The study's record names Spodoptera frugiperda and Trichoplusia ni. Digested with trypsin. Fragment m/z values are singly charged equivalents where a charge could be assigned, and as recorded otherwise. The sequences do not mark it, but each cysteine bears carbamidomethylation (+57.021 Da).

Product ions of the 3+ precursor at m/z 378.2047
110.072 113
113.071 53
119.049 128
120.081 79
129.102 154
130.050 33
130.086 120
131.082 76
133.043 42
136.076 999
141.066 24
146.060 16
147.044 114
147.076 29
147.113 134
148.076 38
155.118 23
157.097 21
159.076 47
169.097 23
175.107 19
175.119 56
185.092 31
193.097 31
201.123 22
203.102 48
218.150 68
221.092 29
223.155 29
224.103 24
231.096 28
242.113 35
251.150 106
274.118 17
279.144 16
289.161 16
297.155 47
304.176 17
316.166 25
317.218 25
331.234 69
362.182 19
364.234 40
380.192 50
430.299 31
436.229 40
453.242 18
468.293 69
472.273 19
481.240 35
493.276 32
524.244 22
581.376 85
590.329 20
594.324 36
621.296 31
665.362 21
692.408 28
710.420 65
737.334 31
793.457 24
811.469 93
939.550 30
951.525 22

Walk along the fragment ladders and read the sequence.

For precursor m/z 378.2047 and charge 3+: neutral mass 1131.592 Da.

The y series goes from the C-terminus, and its starting value is water plus a proton (19.018):
y1 147.113: +128.095 = K
y2 218.150: +71.037 = A
y3 331.234: +113.084 = L/I
y4 468.293: +137.059 = H
y5 581.376: +113.083 = L/I
y6 710.420: +129.044 = E
y7 811.469: +101.049 = T
MH+ minus the last y ion: 321.13 = a gap (residues unknown)

Result: (321.13 Da)TELHLAK, incomplete where a mass is shown. Mass does not tell L from I, so L stands for either.

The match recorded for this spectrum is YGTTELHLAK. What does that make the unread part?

YGT accounts for the 321.13 gap (calc. 321.132).
The whole peptide comes to 1131.592 Da, against 1131.592 measured.

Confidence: 0.99
Labelled peaks: imm H 110.072, y1-H2O 129.102, y1-NH3 130.086, internal GT-CO 131.082, imm Y 136.076, internal GT-H2O 141.066, y1 147.113, internal GT 159.076, internal TT-CO 175.107, internal TT-H2O 185.092, a2 193.097, y2-NH3 201.123, internal TT 203.102, y2 218.150, b2 221.092, internal LH-CO 223.155, internal TE 231.096, internal LH 251.150, y3 331.234, internal ELH-H2O 362.182, internal LHL 364.234, internal ELH 380.192, y4 468.293, internal TELH 481.240, internal ELHL 493.276, y5 581.376, y6-H2O 692.408, y6 710.420, y7-H2O 793.457, y7 811.469, y9-H2O 951.525